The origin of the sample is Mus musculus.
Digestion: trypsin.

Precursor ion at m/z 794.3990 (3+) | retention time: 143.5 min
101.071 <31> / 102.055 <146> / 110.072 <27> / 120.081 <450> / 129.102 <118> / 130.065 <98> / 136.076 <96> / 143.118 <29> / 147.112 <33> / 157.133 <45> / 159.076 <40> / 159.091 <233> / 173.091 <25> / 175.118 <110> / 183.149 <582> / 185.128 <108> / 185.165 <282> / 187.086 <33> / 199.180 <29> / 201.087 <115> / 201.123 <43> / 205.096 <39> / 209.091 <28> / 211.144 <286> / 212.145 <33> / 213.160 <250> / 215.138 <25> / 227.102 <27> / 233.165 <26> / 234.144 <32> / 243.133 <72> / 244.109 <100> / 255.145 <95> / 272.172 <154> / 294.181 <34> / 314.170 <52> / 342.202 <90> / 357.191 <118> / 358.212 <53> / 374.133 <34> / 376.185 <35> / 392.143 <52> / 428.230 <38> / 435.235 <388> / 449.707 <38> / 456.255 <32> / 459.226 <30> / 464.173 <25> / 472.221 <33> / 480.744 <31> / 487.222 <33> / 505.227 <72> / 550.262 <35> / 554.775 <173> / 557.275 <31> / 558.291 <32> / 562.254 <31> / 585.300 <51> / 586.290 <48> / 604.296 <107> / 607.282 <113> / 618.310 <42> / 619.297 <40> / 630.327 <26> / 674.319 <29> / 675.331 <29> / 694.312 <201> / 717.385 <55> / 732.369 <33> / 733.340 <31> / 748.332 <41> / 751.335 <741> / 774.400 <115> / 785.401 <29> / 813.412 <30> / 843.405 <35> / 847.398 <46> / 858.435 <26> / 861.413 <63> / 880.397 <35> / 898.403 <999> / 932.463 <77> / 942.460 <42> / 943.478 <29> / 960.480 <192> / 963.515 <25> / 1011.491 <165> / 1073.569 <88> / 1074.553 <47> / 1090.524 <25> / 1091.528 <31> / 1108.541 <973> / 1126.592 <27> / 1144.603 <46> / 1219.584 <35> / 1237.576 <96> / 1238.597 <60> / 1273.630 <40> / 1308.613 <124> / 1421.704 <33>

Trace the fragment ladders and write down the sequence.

Precursor m/z 794.3990, charge 3+, neutral mass 2380.175 Da.

y series | from C-terminus | start H2O + H+ (19.018):
y1 175.118: +156.100 = R
y2 272.172: +97.054 = P
y3 435.235: +163.063 = Y
y4 550.262: +115.027 = D
y5 607.282: +57.020 = G
y6 694.312: +87.030 = S
y7 751.335: +57.023 = G
y8 898.403: +147.068 = F
y9 1011.491: +113.088 = L/I
y10 1108.541: +97.050 = P
y11 1237.576: +129.035 = E
y12 1308.613: +71.037 = A
y13 1421.704: +113.091 = L/I
Gap between the last y ion and the whole peptide (MH+): 959.48 = an unread stretch

b ladder as read from the N-terminus, with a proton (1.007) as the base:
b2 213.160: +212.153 = a gap that may be L/I + V (this step gives no order)
b3 342.202: +129.042 = E
b5 604.296: +262.094 = a gap that may be D + F, or M + M (this step gives no order)
b6 717.385: +113.089 = L/I
b7 774.400: +57.015 = G
b8 960.480: +186.080 = W
b9 1073.569: +113.089 = L/I
b10 1144.603: +71.034 = A

Combined: [212.153 Da]E[262.094 Da]LGWLAEPLFGSGDYPR. These steps give only the mass of each gap. I and L are not distinguished.

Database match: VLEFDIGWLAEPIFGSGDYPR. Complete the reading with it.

The gap of 212.153 is VL, calculated 212.152.
The gap of 262.094 is FD, calculated 262.095.
Its calculated mass is 2380.174 Da, and the precursor gives 2380.175.

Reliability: 99%
Marked peaks: {"immonium E": 102.055, "immonium F": 120.081, "immonium Y": 136.076, "int LA-CO": 157.133, "immonium W": 159.091, "int AE-CO": 173.091, "y1": 175.118, "int PI-CO": 183.149, "int LA": 185.128, "a2": 185.165, "int AE": 201.087, "int FG": 205.096, "int EP-H2O": 209.091, "int PI": 211.144, "b2": 213.160, "int LE-CO": 215.138, "int EP": 227.102, "int LE": 243.133, "int GW": 244.109, "y2-NH3": 255.145, "y2": 272.172, "int LAE": 314.170, "b3": 342.202, "int IGW": 357.191, "int PIF": 358.212, "int EFD-H2O": 374.133, "int FDI": 376.185, "int EFD": 392.143, "int GWLA": 428.230, "y3": 435.235, "y8++": 449.707, "int DIGW": 472.221, "int LEFD": 505.227, "y4": 550.262, "y10++": 554.775, "b5-H2O": 586.290, "b5": 604.296, "y5": 607.282, "y11++": 619.297, "y6": 694.312, "b6": 717.385, "y7": 751.335, "b7": 774.400, "y8-H2O": 880.397, "y8": 898.403, "b8": 960.480, "y9": 1011.491, "b9": 1073.569, "y10-H2O": 1090.524, "y10-H2O isotope": 1091.528, "y10": 1108.541, "b10-H2O": 1126.592, "b10": 1144.603, "y11-H2O": 1219.584, "y11": 1237.576, "y12": 1308.613, "y13": 1421.704}